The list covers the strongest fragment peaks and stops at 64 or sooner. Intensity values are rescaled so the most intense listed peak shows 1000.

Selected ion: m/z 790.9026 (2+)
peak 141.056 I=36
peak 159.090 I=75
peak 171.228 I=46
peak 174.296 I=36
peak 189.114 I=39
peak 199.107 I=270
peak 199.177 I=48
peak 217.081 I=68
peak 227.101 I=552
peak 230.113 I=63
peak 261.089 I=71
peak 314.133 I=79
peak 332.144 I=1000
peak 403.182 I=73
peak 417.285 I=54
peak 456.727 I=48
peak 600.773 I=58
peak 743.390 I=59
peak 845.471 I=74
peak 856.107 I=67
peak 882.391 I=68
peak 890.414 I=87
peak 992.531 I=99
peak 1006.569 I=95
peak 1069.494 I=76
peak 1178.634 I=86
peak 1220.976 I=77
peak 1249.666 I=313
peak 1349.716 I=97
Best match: KEDLVFIFWAPES (85%)
Theoretical neutral mass: 1579.7922 Da
Matched intensity: 70%
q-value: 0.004
Neutral mass: 1579.791 Da
Cleavage: one end was not made by the enzyme
Residues the ladder does not order: K1-I7, P11-S13
Fragment ions:
ion	m/z
imm W	159.090
internal-PE-CO	199.107
y(2)-H2O	217.081
internal-PE	227.101
y(3)-H2O	314.133
y(3)	332.144
y(4)	403.182
b(7)	845.471
b(8)	992.531
b(9)	1178.634
b(10)	1249.666

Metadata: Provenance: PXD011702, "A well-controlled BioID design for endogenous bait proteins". The sample derives from Homo sapiens. Recorded for this sample: strain: HCT116; material: cells; treatment: doxorubicin and biotin; dose: doxorubicin 1 µM; biotin 50 µM; time: 24 h; medium: McCoy's 5A with dialyzed FBS; extract: streptavidin enrichment of biotinylated proteins. Digestion: trypsin. Spectrometer: Q Exactive. The peak lists were processed by MaxQuant, which moves fragments of known charge to their 1+ m/z.